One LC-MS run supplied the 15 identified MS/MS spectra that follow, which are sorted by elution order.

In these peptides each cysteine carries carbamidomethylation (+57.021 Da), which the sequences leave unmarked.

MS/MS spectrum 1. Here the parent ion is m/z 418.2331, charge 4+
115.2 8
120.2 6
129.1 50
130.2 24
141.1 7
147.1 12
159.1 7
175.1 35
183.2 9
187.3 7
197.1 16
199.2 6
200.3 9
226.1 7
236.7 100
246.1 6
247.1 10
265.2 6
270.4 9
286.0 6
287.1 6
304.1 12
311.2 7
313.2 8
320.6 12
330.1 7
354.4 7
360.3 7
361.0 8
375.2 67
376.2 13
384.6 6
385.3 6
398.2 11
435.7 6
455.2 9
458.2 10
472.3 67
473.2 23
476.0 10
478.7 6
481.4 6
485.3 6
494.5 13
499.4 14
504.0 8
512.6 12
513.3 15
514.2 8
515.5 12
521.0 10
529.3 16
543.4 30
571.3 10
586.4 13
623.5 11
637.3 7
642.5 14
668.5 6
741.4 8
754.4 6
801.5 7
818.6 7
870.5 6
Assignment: KAEEITEKVGIPAER (0.99)
Backbone bonds with an ion: 10 of 14
Measured neutral mass: 1668.903 Da
Assignments:
y4^2 236.7
y4 472.3
y3 375.2
y1 175.1
b10^2 543.4
y4 M+1 473.2
y3 M+1 376.2
y2 304.1
b5 571.3
b4 458.2
y4-17 455.2
b2 200.3
b2-17 183.2
y7 741.4
b3-18 311.2
b7 801.5

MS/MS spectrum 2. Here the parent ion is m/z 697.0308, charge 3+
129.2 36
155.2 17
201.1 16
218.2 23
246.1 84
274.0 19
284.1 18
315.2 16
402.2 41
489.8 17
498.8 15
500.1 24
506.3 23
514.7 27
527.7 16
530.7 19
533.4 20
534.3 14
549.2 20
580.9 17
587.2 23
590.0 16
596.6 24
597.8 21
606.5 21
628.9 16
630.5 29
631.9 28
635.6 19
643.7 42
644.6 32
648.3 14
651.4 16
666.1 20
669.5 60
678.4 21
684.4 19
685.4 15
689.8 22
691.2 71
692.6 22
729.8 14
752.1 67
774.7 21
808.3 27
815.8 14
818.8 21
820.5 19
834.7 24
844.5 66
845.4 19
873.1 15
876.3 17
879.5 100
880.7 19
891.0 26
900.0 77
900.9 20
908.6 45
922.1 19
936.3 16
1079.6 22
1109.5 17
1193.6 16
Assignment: CIQGKPIVNSISMKEGEAK (0.99)
Backbone bonds with an ion: 12 of 18
Measured neutral mass: 2088.071 Da
Assignments:
y8 879.5
a2 246.1
prec-18^3 691.2
y14^2 752.1
y16^2 844.5
y17^2 908.6
y18^3 643.7
b3 402.2
y1-18 129.2
b5 587.2
y2 218.2
y10 1079.6
y5 533.4
b10^2 549.2
y8 M+1 880.7
b6 684.4
b2 274.0
y11 1193.6
y15^2 815.8

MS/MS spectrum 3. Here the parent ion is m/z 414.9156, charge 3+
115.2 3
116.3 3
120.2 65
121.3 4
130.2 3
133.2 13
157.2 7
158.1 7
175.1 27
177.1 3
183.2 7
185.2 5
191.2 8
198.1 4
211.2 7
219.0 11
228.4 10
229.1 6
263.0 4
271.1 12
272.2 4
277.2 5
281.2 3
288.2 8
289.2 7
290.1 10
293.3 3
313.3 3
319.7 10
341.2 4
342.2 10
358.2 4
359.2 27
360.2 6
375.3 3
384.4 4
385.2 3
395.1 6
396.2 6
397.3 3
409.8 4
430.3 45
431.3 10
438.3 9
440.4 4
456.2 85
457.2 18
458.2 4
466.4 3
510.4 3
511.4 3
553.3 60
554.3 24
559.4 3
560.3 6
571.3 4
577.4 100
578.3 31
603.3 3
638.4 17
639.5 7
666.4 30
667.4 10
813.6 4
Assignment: ARIDPIFAALR (0.99)
Backbone bonds with an ion: 7 of 10
Measured neutral mass: 1241.725 Da
Assignments:
y5 577.4
b4 456.2
imm F 120.2
b5 553.3
y4 430.3
y5 M+1 578.3
b6 666.4
y3 359.2
y1 175.1
b5 M+1 554.3
b4 M+1 457.2
y2-17 271.1
b6 M+1 667.4
y4 M+1 431.3
y3-17 342.2
b4-18 438.3
y2 288.2
y1-17 158.1
y3 M+1 360.2
b5^2 277.2
b7 813.6
a3 313.3

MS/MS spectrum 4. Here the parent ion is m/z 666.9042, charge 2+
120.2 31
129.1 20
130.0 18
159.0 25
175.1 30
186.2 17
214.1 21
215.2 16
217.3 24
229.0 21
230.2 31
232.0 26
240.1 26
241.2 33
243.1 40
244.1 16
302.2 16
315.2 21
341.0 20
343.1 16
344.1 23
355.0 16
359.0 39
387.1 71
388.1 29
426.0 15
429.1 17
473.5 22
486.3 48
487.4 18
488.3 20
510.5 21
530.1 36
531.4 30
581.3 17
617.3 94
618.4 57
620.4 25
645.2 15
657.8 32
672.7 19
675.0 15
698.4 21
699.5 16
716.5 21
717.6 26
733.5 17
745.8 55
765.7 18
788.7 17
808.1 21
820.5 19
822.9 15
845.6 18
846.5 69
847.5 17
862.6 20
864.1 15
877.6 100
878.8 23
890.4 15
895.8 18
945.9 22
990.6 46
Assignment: AGTLISGLVAFKR (0.98)
Backbone bonds with an ion: 7 of 12
Measured neutral mass: 1331.794 Da
Assignments:
y8 877.6
y9 990.6
prec-18^2 657.8
imm F 120.2
b3 230.2
y1 175.1
y5 620.4
a4 315.2
b2 129.1
y6 733.5
b4 343.1

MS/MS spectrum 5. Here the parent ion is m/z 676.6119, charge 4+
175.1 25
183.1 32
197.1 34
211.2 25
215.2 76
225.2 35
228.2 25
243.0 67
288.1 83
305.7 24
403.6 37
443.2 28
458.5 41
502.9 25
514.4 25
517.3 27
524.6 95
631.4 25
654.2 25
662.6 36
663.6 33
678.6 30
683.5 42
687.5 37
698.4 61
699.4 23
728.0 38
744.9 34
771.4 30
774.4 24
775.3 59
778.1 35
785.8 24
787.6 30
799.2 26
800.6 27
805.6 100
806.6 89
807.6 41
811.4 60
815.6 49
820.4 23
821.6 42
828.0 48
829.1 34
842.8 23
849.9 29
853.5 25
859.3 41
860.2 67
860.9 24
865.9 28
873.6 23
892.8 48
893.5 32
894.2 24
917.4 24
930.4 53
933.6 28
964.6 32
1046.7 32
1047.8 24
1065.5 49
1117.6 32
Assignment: LEEACRETGSPTLNVLQPVHALLR (0.99)
Backbone bonds with an ion: 10 of 23
Measured neutral mass: 2702.418 Da
Assignments:
y7 805.6
y14^3 524.6
y2 288.1
a2 215.2
b2 243.0
y12^3 458.5
b20^3 744.9
y9 1046.7
b4 443.2
y8 933.6
y1 175.1
y9 M+1 1047.8
y14^2 785.8
b15-18^2 or y15-18^2 820.4

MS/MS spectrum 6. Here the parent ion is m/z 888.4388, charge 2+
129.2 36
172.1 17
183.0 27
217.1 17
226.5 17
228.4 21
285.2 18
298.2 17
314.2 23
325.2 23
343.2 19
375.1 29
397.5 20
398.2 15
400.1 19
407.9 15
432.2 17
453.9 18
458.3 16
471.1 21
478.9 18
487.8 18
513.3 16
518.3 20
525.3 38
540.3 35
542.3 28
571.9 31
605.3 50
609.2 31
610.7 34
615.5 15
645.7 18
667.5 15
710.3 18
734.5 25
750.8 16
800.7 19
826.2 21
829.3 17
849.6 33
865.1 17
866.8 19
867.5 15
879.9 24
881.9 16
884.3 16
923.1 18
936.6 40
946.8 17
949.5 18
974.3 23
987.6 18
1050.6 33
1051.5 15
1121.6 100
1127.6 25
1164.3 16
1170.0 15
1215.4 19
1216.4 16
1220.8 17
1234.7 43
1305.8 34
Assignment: GNLDAALANSMLSASGQR (0.99)
Backbone bonds with an ion: 11 of 17
Measured neutral mass: 1774.863 Da
Assignments:
y11 1121.6
y6 605.3
y12 1234.7
y9 936.6
b6-17 525.3
y13 1305.8
y10 1050.6
y8 849.6
b6 542.3
b5 471.1
y5 518.3
b4 400.1
b3 285.2
b2 172.1
y10 M+1 1051.5

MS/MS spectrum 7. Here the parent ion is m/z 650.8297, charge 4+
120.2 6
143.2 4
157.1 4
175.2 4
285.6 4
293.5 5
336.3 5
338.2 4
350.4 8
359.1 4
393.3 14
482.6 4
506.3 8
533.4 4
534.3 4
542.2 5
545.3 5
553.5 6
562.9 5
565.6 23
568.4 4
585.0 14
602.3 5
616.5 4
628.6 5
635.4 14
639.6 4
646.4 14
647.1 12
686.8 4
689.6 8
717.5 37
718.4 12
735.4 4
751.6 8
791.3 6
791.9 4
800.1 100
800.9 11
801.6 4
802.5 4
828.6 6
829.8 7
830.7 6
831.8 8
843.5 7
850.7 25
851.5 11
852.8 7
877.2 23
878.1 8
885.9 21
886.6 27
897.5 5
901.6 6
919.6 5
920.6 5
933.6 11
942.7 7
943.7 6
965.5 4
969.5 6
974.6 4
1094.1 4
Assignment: LRGSMTALATPFRDGEFDELAFR (0.99)
Backbone bonds with an ion: 13 of 22
Measured neutral mass: 2599.290 Da
Assignments:
y13^2 800.1
b7 717.5
y14^2 850.7
y15-18^2 877.2
y15^2 885.9
y5 635.4
y3 393.3
b6 646.4
b7 M+1 718.4
y16-18^2 933.6
y12^2 751.6
y4 506.3
b9 901.6
imm F 120.2
y7 897.5
b5 545.3
a8 802.5
y1-18 157.1
y19^2 1094.1
y1 175.2

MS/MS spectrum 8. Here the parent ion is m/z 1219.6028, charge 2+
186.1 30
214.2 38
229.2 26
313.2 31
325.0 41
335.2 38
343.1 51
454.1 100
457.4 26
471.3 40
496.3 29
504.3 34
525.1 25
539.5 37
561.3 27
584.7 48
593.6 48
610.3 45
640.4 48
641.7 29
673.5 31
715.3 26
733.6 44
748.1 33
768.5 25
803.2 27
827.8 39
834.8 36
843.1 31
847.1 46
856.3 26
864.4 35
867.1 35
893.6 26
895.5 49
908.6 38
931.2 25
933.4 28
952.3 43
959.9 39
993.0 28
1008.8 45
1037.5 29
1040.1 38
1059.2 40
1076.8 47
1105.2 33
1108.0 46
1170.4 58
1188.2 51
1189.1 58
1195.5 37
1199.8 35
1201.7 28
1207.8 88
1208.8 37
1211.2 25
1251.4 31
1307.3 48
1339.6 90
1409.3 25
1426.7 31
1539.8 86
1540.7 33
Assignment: QITAGITTIISSNDQFNEGLCR (0.90)
Backbone bonds with an ion: 7 of 21
Measured neutral mass: 2437.191 Da
Assignments:
y11 1339.6
y13 1539.8
b3 343.1
y7 895.5
b5 471.3
a2 214.2
y2 335.2
y13 M+1 1540.7
y12 1426.7
b8-18 768.5

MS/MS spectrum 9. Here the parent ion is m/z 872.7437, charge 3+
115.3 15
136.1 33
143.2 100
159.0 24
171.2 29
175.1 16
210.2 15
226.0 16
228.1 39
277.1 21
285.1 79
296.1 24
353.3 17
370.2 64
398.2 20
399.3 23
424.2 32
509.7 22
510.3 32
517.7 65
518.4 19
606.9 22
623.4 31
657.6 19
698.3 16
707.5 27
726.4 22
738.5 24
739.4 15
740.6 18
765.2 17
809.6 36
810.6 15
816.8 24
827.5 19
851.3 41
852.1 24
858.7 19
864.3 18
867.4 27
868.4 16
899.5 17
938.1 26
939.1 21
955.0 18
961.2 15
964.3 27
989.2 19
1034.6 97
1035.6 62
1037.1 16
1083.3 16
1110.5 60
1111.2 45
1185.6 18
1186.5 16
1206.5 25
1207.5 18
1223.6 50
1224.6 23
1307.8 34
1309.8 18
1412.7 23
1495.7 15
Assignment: GIGGIFYDYHWTGDPQADLAYTR (0.99)
Backbone bonds with an ion: 13 of 22
Measured neutral mass: 2615.209 Da
Assignments:
a2 143.2
y9 1034.6
b4 285.1
y9 M+1 1035.6
y18^2 1110.5
y21^2 1223.6
b3 228.1
y7 809.6
y12 1307.8
imm Y 136.1
y4 510.3
y5 623.4
b2 171.2
y11 1206.5
imm W 159.0
y6 738.5
b5 398.2
y16^2 955.0
y11 M+1 1207.5
y18^3 740.6
y1 175.1
y7 M+1 810.6
b3-18 210.2
y6 M+1 739.4

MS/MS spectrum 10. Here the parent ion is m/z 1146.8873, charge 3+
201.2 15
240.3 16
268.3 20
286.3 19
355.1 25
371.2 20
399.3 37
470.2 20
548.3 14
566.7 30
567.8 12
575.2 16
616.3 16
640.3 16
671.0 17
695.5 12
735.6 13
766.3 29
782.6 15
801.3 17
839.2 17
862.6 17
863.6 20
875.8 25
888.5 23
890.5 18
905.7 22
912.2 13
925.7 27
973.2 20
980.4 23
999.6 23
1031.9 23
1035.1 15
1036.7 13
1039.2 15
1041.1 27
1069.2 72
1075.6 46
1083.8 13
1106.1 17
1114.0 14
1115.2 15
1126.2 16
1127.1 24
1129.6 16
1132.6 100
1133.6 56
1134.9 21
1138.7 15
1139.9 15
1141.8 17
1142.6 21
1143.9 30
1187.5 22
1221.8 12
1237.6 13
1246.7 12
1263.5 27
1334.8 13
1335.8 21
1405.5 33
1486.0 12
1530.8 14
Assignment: VEGLACPPAFVTHESEIAPVAMPGTDGAWATTR (0.90)
Backbone bonds with an ion: 11 of 32
Measured neutral mass: 3437.640 Da
Assignments:
y11 1132.6
y11 M+1 1133.6
b4 399.3
y27^2 1405.5
y12 1263.5
b5 470.2
b3 286.3
b11 1141.8
y16^2 801.3
y5-18 616.3
a2 201.2
y32^3 1114.0
y15 1530.8
y13 1334.8
y12-17 1246.7

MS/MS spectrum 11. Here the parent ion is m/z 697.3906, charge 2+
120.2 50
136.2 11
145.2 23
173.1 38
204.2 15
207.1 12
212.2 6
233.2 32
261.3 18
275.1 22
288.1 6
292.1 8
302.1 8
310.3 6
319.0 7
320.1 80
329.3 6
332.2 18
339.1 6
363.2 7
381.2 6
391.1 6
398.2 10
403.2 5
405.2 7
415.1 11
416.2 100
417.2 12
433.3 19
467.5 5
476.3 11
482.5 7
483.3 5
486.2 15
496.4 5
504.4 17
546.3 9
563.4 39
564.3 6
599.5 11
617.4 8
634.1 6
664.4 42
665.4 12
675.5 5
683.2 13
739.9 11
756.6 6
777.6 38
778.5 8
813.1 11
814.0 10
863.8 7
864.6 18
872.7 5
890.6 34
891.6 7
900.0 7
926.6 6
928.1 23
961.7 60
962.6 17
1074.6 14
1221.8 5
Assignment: TAFIALITFPDGK (0.99)
Backbone bonds with an ion: 9 of 12
Measured neutral mass: 1392.767 Da
Assignments:
y4 416.2
b3 320.1
y9 961.7
imm F 120.2
y6 664.4
y5 563.4
b2 173.1
y7 777.6
y8 890.6
a2 145.2
b4 433.3
y9 M+1 962.6
b5 504.4
y2 204.2
y10 1074.6
y6 M+1 665.4
y4 M+1 417.2
a5 476.3
b6-18 599.5
b4-18 415.1
y4-18 398.2
y5-17 546.3
b6 617.4
y7 M+1 778.5
y3-17 or b3-18 302.1
a3 292.1
y8 M+1 891.6
a4 405.2
y5 M+1 564.3
y11 1221.8
y8-18 872.7

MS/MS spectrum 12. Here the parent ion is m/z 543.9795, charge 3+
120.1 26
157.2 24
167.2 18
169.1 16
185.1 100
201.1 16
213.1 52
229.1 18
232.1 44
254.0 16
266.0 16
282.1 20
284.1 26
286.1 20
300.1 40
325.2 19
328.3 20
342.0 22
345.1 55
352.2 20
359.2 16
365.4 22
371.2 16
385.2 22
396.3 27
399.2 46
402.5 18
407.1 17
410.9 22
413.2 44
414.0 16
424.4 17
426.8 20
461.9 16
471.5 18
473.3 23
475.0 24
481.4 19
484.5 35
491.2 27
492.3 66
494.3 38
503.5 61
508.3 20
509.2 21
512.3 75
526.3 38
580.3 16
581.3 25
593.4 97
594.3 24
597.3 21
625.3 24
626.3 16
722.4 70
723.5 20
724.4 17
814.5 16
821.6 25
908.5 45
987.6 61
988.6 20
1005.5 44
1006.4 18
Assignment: IVEGILPSVETFLGR (0.99)
Backbone bonds with an ion: 8 of 14
Measured neutral mass: 1628.917 Da
Assignments:
a2 185.1
y5 593.4
b5 512.3
y6 or b7 722.4
y4 492.3
y9^2 503.5
y3 345.1
b2 213.1
b4 399.2
y8 or b9 908.5
y9 1005.5
y2 232.1
b5-18 or y9-18^2 494.3
b8-18^2 396.3
imm F 120.1
b6 625.3
y5 M+1 594.3
y9 M+1 1006.4
a4 371.2

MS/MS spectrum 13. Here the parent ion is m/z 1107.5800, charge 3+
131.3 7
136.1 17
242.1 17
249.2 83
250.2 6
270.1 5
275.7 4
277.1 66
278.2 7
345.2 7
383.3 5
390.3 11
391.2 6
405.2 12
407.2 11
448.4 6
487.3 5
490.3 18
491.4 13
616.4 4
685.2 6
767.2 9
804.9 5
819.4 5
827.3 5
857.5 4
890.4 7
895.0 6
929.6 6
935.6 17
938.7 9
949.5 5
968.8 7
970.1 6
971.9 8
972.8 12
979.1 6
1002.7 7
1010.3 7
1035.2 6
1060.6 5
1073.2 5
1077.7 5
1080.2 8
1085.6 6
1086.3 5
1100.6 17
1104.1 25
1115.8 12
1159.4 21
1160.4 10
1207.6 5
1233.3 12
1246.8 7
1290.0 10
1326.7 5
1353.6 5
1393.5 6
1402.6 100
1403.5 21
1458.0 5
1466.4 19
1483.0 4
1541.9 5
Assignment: YILQPEIFSILERGETGAGGEIQLTDAMIR (0.90)
Backbone bonds with an ion: 13 of 29
Measured neutral mass: 3319.718 Da
Assignments:
y26^2 1402.6
a2 249.2
b2 277.1
y22^2 1159.4
y27^2 1466.4
y4 490.3
y26^3 935.6
imm Y 136.1
y21^2 1115.8
b3 390.3
y15^2 767.2
y11 1246.8
y19^2 1002.7
b15^2 895.0
y9 1060.6
y7 819.4
y25^2 1353.6
b7 857.5

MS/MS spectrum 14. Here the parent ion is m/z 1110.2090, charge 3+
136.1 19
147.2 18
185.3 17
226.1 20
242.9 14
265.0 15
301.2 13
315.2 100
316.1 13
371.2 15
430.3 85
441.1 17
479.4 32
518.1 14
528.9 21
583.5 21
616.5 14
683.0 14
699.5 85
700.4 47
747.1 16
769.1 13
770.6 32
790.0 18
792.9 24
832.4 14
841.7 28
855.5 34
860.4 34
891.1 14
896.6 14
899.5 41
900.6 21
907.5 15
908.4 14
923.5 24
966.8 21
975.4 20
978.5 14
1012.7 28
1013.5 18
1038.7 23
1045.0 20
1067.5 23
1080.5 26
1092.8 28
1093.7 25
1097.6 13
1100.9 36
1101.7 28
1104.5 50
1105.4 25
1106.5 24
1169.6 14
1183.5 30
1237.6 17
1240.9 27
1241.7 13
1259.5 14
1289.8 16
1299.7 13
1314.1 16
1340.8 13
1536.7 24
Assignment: VIENGSETFGFDAQTETYVDLIEAGIVDPAK (0.90)
Backbone bonds with an ion: 8 of 30
Measured neutral mass: 3327.605 Da
Assignments:
y3 315.2
y7 699.5
y4 430.3
prec-18^3 1104.5
y7 M+1 700.4
y9 899.5
y8 770.6
y10 1012.7
y12 1240.9
y9 M+1 900.6
b19^2 1045.0
imm Y 136.1
y1 147.2
b15-18^2 790.0
y10 M+1 1013.5
a2 185.3
y12 M+1 1241.7

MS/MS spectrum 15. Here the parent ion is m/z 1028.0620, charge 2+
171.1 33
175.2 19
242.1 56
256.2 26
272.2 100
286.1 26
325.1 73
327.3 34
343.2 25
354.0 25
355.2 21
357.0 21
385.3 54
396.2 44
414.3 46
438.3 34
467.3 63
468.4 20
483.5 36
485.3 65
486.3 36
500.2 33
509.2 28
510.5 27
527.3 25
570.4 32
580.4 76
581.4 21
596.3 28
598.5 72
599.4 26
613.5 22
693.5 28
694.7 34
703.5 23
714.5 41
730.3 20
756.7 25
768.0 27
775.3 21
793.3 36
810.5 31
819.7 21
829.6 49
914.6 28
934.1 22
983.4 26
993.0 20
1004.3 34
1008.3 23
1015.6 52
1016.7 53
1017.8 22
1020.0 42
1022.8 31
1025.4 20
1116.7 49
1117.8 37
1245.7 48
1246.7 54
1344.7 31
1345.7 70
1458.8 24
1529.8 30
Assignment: IGALTAALVETWDTLDLPR (0.99)
Backbone bonds with an ion: 14 of 18
Measured neutral mass: 2054.109 Da
Assignments:
y2 272.2
b7-18 580.4
b7 598.5
b3 242.1
y3 385.3
y8 1015.6
y7 829.6
y9 1116.7
y10 1245.7
y6 714.5
y9 M+1 1117.8
b5-18 438.3
b2 171.1
b9 810.5
y11 1344.7
b8-18 693.5
b7 M+1 599.4
b6 527.3
y5 613.5
y17-18^2 934.1
b7-18 M+1 581.4
y1 175.2

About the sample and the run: Sample source (organism): Methylorubrum extorquens PA1. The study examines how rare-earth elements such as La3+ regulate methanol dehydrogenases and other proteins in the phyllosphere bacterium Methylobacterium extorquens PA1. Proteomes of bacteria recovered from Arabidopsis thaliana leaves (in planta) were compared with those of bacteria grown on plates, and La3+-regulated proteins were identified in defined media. Recorded for this sample: strain: PA1; material: bacterial cells. The peptides result from digestion with trypsin. The measurements used Orbitrap Fusion as the mass spectrometer and HCD for fragmentation. Expect fragment mass errors of up to 0.5 m/z.